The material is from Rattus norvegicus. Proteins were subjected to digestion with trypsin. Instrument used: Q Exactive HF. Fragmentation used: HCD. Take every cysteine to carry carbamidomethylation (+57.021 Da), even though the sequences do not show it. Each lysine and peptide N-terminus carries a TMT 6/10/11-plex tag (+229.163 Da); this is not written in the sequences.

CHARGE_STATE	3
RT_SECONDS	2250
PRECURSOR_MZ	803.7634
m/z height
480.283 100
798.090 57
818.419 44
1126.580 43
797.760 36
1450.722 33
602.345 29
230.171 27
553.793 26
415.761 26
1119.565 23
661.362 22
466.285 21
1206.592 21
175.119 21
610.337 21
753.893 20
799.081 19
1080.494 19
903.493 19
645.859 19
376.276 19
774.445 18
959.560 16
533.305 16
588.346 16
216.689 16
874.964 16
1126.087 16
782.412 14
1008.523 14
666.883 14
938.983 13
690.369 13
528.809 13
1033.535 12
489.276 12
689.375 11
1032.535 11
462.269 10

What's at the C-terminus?
Arginine (R).

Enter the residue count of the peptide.
17 amino acid residues.

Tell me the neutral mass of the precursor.
2408.268 Da, from (m/z − 1.00728) × 3.

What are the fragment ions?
{"175.12": "y1", "462.27": "y4", "533.31": "y5", "661.36": "y6", "774.45": "y7", "903.49": "y8", "1032.54": "y9", "1119.57": "y10", "1206.59": "y11", "1450.72": "y13", "1033.54": "y16++", "415.76": "b3++", "959.56": "b4", "480.28": "b4++", "528.81": "b5++", "602.35": "b6++", "645.86": "b7++", "689.38": "b8++", "753.89": "b9++", "818.42": "b10++", "874.96": "b11++", "938.98": "b12++", "797.76": "prec-H2O+++", "798.09": "prec-NH3+++", "230.17": "whole tag"}

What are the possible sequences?
NKEEPFSSEEIQASLSR (confidence 99%)

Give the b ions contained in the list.
b3, b4, b5, b6, b7, b8, b9, b10, b11 and b12.